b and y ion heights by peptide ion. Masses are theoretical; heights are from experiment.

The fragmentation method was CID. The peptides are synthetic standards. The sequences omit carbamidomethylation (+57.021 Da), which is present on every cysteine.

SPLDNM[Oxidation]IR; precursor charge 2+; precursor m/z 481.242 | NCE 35
175.119 10 y_1
185.092 13 b_2
275.144 1 y_4++
288.203 10 y_2
298.176 13 b_3
332.658 1 y_5++
389.200 39 y_6++
413.203 19 b_4
435.238 7 y_3
437.726 100 y_7++
527.246 2 b_5
549.281 39 y_4
664.308 84 y_5
674.281 4 b_6
777.392 57 y_6
787.365 7 b_7
874.445 1 y_7

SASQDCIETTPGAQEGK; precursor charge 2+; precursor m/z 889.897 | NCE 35
333.177 1 y_3
374.167 1 b_4
394.201 1 y_8++
461.235 4 y_4
489.194 2 b_5
509.246 1 y_10++
532.273 2 y_5
589.294 3 y_6
645.803 1 y_12++
649.225 2 b_6
686.347 100 y_7
703.317 1 y_13++
762.309 7 b_7
767.346 3 y_14++
787.394 23 y_8
810.862 13 y_15++
846.381 1 y_16++
888.442 1 y_9
992.399 6 b_9
1017.485 24 y_10
1093.447 18 b_10
1130.569 5 y_11
1190.499 1 b_11
1247.521 1 b_12
1290.599 5 y_12
1318.558 4 b_13
1405.626 4 y_13
1446.617 2 b_14
1533.685 1 y_14
1575.659 3 b_15
1620.717 1 y_15
1632.681 1 b_16

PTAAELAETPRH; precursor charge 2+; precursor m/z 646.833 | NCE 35
199.108 3 b_2
270.145 8 b_3
312.178 3 y_2
341.182 13 b_4
409.231 67 y_3
412.225 1 y_7++
470.225 28 b_5
510.278 74 y_4
512.265 3 y_9++
547.783 22 y_10++
569.299 11 b_11++
583.309 44 b_6
598.307 12 y_11++
639.321 58 y_5
654.346 10 b_7
710.358 100 y_6
783.388 37 b_8
823.442 63 y_7
884.436 30 b_9
952.485 35 y_8
981.489 1 b_10
1023.522 18 y_9
1094.559 16 y_10
1137.590 25 b_11
1195.607 3 y_11

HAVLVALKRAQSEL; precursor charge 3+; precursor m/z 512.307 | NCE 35
209.103 24 b_2
211.132 1 b_4++
260.666 3 b_5++
261.145 3 y_2
296.184 6 b_6++
308.172 11 b_3
348.177 4 y_3
352.726 2 b_7++
416.238 13 y_7++
421.256 26 b_4
472.780 8 y_8++
476.235 6 y_4
494.824 24 b_9++
520.324 24 b_5
530.343 6 b_10++
547.272 2 y_5
557.833 7 y_10++
591.361 46 b_6
594.372 23 b_11++
614.375 22 y_11++
637.888 9 b_12++
663.909 100 y_12++
699.427 89 y_13++
702.410 55 b_13++
703.373 27 y_6
704.445 21 b_7
831.468 11 y_7
832.540 4 b_8
944.552 5 y_8
988.641 1 b_9
1015.589 4 y_9
1059.679 1 b_10
1114.658 1 y_10

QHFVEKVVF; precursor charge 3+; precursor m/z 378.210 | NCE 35
166.086 100 y_1
207.100 3 b_3++
256.634 3 b_4++
265.155 19 y_2
266.125 5 b_2
311.184 6 y_5++
321.156 14 b_5++
364.223 79 y_3
385.203 2 b_6++
413.193 6 b_3
434.737 19 b_7++
484.272 64 b_8++
492.318 63 y_4
502.782 5 y_8++
512.262 4 b_4
621.361 14 y_5
641.304 11 b_5
720.429 1 y_6
769.399 1 b_6
867.497 1 y_7
868.468 1 b_7

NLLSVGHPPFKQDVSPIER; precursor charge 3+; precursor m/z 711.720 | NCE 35
209.126 1 y_3++
228.134 7 b_2
301.169 1 y_5++
304.162 3 y_2
341.218 29 b_3
350.703 1 y_6++
361.203 2 b_7++
408.217 1 y_7++
417.246 8 y_3
428.250 7 b_4
458.256 3 b_9++
472.246 5 y_8++
514.298 16 y_4
527.319 3 b_5
531.790 6 b_10++
536.293 8 y_9++
584.340 7 b_6
595.838 6 b_11++
601.330 33 y_5
609.828 8 y_10++
658.354 27 y_11++
659.867 24 b_12++
700.399 100 y_6
706.880 14 y_12++
717.380 2 b_13++
721.399 20 b_7
766.915 15 b_14++
775.410 19 y_13++
803.920 81 y_14++
810.431 13 b_15++
815.426 23 y_7
818.452 10 b_8
853.455 52 y_15++
858.957 43 b_16++
915.499 9 b_17++
915.505 9 b_9
943.484 24 y_8
980.020 7 b_18++
1010.055 7 y_18++
1062.573 7 b_10
1071.579 2 y_9
1190.668 7 b_11
1218.648 2 y_10
1315.700 2 y_11
1318.727 1 b_12
1412.753 6 y_12
1433.754 1 b_13
1532.822 1 b_14
1619.854 1 b_15
1716.907 1 b_16

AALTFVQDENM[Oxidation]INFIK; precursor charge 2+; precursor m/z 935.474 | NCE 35
260.197 1 y_2
357.213 8 b_4
407.265 28 y_3
504.282 23 b_5
521.308 68 y_4
570.274 1 y_9++
603.350 35 b_6
634.303 31 y_10++
634.392 31 y_5
683.837 2 y_11++
731.409 24 b_7
757.371 11 y_12++
781.428 22 y_6
807.895 34 y_13++
846.436 21 b_8
864.437 24 y_14++
895.471 55 y_7
975.478 15 b_9
1024.513 30 y_8
1089.521 11 b_10
1139.540 85 y_9
1236.557 24 b_11
1267.599 100 y_10
1349.641 54 b_12
1366.667 55 y_11
1463.683 26 b_13
1513.736 23 y_12
1610.752 28 b_14
1614.783 4 y_13
1723.836 29 b_15
1727.867 1 y_14

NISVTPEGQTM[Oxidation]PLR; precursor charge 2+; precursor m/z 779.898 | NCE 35
228.134 3 b_2
288.203 2 y_2
315.166 2 b_3
385.256 10 y_3
414.235 2 b_4
474.234 1 y_8++
515.282 19 b_5
522.761 11 y_9++
532.291 3 y_4
573.285 10 y_10++
612.335 1 b_6
622.819 1 y_11++
633.339 5 y_5
666.335 29 y_12++
722.877 3 y_13++
741.378 2 b_7
761.397 6 y_6
798.399 1 b_8
818.419 6 y_7
926.458 3 b_9
947.461 2 y_8
1027.505 3 b_10
1044.514 100 y_9
1145.562 56 y_10
1174.541 9 b_11
1244.630 7 y_11
1271.594 1 b_12
1331.662 14 y_12
1384.678 3 b_13
1444.746 1 y_13